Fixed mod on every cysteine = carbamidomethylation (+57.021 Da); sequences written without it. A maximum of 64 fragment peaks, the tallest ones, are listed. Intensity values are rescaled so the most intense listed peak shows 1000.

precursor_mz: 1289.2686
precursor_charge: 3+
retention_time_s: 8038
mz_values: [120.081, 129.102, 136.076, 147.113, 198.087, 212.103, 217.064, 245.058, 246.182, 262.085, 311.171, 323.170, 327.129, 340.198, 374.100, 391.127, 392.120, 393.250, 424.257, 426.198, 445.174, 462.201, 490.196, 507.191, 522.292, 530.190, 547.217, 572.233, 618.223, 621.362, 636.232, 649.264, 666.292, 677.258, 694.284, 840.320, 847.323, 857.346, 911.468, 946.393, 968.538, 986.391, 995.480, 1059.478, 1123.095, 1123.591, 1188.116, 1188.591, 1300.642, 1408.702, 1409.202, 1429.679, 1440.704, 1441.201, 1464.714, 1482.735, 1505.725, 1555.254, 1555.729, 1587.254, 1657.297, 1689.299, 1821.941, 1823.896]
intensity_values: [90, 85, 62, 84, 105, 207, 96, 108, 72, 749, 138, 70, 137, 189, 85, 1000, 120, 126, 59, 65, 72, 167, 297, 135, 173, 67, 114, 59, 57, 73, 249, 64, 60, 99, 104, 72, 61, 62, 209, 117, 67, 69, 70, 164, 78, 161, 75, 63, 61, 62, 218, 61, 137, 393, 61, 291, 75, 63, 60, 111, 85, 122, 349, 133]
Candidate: M[Oxidation]NEVGFYEPFM[Oxidation]DEPNVIPNKPYTEEELVEFVK (highly likely, 90%)
Mods: oxidation on M1 and oxidation on M11 | Monoisotopic mass: 3864.7790 Da | Precursor error: +1.3 ppm | Bond coverage: 15 of 31 | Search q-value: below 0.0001 | Neutral mass: 3864.784 Da
Peak annotations:
391.127 b3
262.085 b2
1441.201 y24^2 iso1
1821.941 y15
490.196 b4
1482.735 y12
636.232 int. PFM[Oxidation]DE
911.468 y15^2
212.103 int. PN
340.198 int. PNK
522.292 y4
462.201 a4
1123.591 y19^2 iso1
311.171 int. PNV
327.129 b3-64
1440.704 y24^2
507.191 int. PFM[Oxidation]D
393.250 y3
547.217 b5
245.058 b2-17
198.087 b2-64
694.284 b6
677.258 b6-17
120.081 Imm-F
129.102 y1-18
374.100 b3-17
147.113 y1
1123.095 y19^2
621.362 y5
840.320 b7-17
246.182 y2
986.391 b8
530.190 b5-17
426.198 b4-64
1408.702 y24-64^2
857.346 b7
136.076 Imm-Y
1464.714 y12-18
666.292 a6
424.257 int. PNVI

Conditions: The sample was prepared from Mus musculus. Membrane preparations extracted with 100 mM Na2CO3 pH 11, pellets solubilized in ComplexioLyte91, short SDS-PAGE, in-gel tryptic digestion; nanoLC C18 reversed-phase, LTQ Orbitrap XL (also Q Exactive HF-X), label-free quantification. Conditions of this sample: genotype: wild type; material: heart; extract: integral membrane fraction (carbonate-extracted); time: adult. Digestion: trypsin.